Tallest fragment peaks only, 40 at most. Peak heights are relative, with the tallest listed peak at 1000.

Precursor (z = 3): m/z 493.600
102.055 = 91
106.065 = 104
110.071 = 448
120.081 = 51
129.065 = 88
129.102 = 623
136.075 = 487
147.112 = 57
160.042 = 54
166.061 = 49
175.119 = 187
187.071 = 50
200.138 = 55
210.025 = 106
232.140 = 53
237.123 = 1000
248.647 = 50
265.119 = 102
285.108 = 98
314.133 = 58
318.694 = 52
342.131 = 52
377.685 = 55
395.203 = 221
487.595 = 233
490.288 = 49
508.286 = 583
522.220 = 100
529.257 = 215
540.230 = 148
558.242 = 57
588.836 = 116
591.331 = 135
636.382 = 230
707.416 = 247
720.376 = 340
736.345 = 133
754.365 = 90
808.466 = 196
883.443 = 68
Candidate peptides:
1. (+27.99)-HHGPTITAKLYGR - 85%
Modifications: formylation on the N-terminus
Formula: C66H103N21O18
Matched intensity: 51%
Cleavages seen: 10 of 12
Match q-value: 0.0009
Precursor neutral mass: 1477.778 Da
Order not fixed by the main ion series: G3-T5
Matched peaks:
102.055 = 91 (n/a)
106.065 = 104 (n/a)
110.071 = 448 (Imm-H)
120.081 = 51 (n/a)
129.065 = 88 (n/a)
129.102 = 623 (n/a)
136.075 = 487 (Imm-Y)
147.112 = 57 (n/a)
160.042 = 54 (n/a)
166.061 = 49 (b1)
175.119 = 187 (y1)
187.071 = 50 (n/a)
200.138 = 55 (internal AK)
210.025 = 106 (n/a)
232.140 = 53 (y2)
237.123 = 1000 (n/a)
248.647 = 50 (n/a)
265.119 = 102 (n/a)
285.108 = 98 (b2-18)
314.133 = 58 (n/a)
318.694 = 52 (y5(2+))
342.131 = 52 (b3-18)
377.685 = 55 (b7-18(2+))
395.203 = 221 (y3)
487.595 = 233 (parent-18(3+))
490.288 = 49 (n/a)
508.286 = 583 (y4)
522.220 = 100 (n/a)
529.257 = 215 (n/a)
540.230 = 148 (b5-18)
558.242 = 57 (b5)
588.836 = 116 (y11(2+))
591.331 = 135 (n/a)
636.382 = 230 (y5)
707.416 = 247 (y6)
720.376 = 340 (n/a)
736.345 = 133 (n/a)
754.365 = 90 (b7-18)
808.466 = 196 (y7)
883.443 = 68 (n/a)

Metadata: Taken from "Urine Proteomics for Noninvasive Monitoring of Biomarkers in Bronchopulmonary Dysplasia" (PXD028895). Species: Homo sapiens. Experimental condition: material: urine; time: within 72 hours of birth; extract: MStern Blotting tryptic digest. Digested with trypsin. The instrument in this experiment was Q Exactive; ions were fragmented by HCD.